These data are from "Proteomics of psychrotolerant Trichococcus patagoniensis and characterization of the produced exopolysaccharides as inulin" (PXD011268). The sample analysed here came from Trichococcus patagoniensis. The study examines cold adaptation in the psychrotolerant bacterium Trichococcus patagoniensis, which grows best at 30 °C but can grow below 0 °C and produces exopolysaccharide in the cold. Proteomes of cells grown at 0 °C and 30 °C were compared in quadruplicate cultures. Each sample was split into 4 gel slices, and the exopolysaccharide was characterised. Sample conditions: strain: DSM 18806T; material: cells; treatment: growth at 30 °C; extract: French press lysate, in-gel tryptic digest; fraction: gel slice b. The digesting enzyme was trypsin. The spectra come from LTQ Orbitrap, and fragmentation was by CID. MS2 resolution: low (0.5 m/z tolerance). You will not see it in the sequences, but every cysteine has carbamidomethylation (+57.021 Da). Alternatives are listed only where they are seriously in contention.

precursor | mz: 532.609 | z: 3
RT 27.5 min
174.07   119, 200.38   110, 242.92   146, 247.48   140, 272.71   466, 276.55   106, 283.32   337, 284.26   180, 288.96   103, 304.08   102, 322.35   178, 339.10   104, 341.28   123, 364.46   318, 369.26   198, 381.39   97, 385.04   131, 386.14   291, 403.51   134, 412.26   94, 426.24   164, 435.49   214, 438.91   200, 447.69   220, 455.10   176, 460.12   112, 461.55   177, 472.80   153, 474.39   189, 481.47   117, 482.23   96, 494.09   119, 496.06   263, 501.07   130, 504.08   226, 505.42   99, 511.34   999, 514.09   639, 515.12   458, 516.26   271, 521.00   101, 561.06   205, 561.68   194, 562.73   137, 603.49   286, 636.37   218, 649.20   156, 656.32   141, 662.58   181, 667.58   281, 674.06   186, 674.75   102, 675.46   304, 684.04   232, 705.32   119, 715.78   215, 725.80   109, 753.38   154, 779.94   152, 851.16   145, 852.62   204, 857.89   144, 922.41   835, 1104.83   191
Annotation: y2 +ER at 304.08, y7+++ at 272.71, y10++ +ELF at 603.49, y11++ +K at 667.58, b7++ at 426.24, b8 +A at 922.41, b8++ at 461.55, y5-H2O at 656.32
Peptide: M[+15.9949]DKELFAAIEKER
Confidence: high, 98%
Elemental formula: C69H114N18O23S; Calculated monoisotopic mass: 1594.8025 Da; Source protein: Serine hydroxymethyltransferase (glyA, A0A2T5IN50); Location: 1-13; Organism: Trichococcus patagoniensis; Measured neutral mass: 1594.805 Da; Order taken from the database: M1-D2, E4-F6, I9-K11, E12-R13